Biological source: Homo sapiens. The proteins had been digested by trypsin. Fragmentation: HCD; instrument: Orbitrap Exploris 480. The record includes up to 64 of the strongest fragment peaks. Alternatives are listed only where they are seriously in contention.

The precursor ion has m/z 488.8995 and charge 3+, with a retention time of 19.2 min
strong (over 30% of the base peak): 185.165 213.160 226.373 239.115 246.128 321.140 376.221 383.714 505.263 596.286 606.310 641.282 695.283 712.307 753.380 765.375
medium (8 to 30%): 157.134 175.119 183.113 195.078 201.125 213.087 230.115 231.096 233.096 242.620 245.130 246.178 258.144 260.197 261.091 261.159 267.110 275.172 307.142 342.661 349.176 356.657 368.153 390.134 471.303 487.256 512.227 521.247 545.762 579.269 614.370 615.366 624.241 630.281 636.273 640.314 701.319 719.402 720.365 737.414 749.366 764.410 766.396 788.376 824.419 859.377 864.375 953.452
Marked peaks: 275.17 -> y2; 376.22 -> y3; 505.26 -> y4; 606.31 -> y5; 753.38 -> y6; 824.42 -> y7; 953.45 -> y8; 545.76 -> y9^2; 596.29 -> y10^2; 512.23 -> b4; 321.14 -> b5^2; 712.31 -> b6; 356.66 -> b6^2; 859.38 -> b7; 258.14 -> y2-NH3; 487.26 -> y4-H2O; 246.13 -> a2
Rank 1: C[Carbamidomethyl]LTHEAFTETQK
Certainty: 99%
Mods: carbamidomethylation on C1; Elemental formula: C62H97N17O22S; Monoisotopic mass: 1463.6715 Da; Mass error: +3.5 ppm; Protein: Protein Smaug homolog 2 (SAMD4B, Q5PRF9); Protein positions: 506-517; Organism: Homo sapiens; Measured neutral mass: 1463.677 Da